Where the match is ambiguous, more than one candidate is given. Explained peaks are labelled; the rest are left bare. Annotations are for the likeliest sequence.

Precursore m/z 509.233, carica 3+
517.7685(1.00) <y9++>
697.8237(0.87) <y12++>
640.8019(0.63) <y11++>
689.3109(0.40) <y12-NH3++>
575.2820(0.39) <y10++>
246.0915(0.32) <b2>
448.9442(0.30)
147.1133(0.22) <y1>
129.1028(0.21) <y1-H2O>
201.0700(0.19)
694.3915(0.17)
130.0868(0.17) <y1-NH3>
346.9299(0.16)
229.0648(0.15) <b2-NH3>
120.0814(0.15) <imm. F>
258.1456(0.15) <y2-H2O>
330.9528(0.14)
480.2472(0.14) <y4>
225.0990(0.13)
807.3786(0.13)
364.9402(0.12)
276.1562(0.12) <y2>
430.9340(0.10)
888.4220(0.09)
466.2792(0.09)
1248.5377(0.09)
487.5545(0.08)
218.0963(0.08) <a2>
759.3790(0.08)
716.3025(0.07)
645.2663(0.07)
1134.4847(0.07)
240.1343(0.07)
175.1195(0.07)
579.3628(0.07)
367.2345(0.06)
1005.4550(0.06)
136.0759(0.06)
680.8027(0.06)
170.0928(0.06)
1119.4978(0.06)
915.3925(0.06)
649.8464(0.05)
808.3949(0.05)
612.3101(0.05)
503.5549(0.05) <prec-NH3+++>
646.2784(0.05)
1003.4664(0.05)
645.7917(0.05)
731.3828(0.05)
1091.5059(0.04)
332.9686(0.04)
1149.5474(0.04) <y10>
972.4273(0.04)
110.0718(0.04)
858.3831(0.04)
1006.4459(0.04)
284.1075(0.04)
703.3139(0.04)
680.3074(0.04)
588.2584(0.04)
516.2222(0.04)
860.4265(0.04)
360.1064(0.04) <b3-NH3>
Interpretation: MNMDARPTEGFEK (99%)
Modifications: none | Elemental formula: C63H100N18O22S2 | Monoisotopic mass: 1524.6701 Da | Bond coverage: 7 of 12 | Neutral mass: 1524.677 Da
Probably mixed in: SHYQEAIDIYKR, charge 3, m/z 508.26; its peaks: y1 175.1195, b2 225.0990, y3 466.2792, b4 516.2222, y4 579.3628, b5 645.2663, y5 694.3915, b6 716.3025

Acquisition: Sample source (organism): Homo sapiens. Fragmentation technique: HCD.